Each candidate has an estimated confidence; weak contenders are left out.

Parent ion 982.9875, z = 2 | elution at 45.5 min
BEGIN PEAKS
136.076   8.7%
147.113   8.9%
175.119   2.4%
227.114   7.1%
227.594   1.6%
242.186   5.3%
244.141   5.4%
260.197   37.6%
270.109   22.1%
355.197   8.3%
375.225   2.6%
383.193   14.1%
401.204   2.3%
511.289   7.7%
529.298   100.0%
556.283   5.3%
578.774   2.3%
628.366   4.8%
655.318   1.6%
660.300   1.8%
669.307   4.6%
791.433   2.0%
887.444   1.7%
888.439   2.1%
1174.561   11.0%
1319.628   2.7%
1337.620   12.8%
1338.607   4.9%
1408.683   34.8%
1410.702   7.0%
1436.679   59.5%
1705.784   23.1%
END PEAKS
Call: SRPSGAPYAGTEYVPGDLK (prob. 99%)
Modifications: none | Monoisotopic mass: 1963.9640 Da | Error: -1.8 ppm | Intensity explained: 92% | Backbone bonds with an ion: 9 of 18 | Source protein: NAD dependent epimerase/dehydratase family protein (MXAN_1527, Q1DC44) | Position in protein: 33-51 | Observed mass: 1963.960 Da | Residues the ladder does not order: S1-R2, P3-A6, P7-A9, G10-E12, P15-G16
Explained peaks:
- 136.076: imm. Y
- 147.113: y1
- 227.114: b2-NH3
- 242.186: y2-H2O
- 244.141: b2
- 260.197: y2
- 270.109: PGD internal
- 375.225: y3
- 383.193: PGDL internal
- 511.289: y5-H2O
- 529.298: y5
- 556.283: b6
- 578.774: b12-H2O 2+
- 628.366: y6
- 660.300: b13-H2O 2+
- 669.307: b13 2+
- 791.433: y7
- 887.444: b9
- 1174.561: b12
- 1337.620: b13
- 1408.683: a14
- 1436.679: b14
- 1705.784: b17

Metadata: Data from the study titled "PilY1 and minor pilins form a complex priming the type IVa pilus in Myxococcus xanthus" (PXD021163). organism=Myxococcus xanthus DK 1622. Sample conditions: strain: DK1622 derivative. Digestion enzyme: trypsin. Measurements were performed with Q Exactive as the instrument.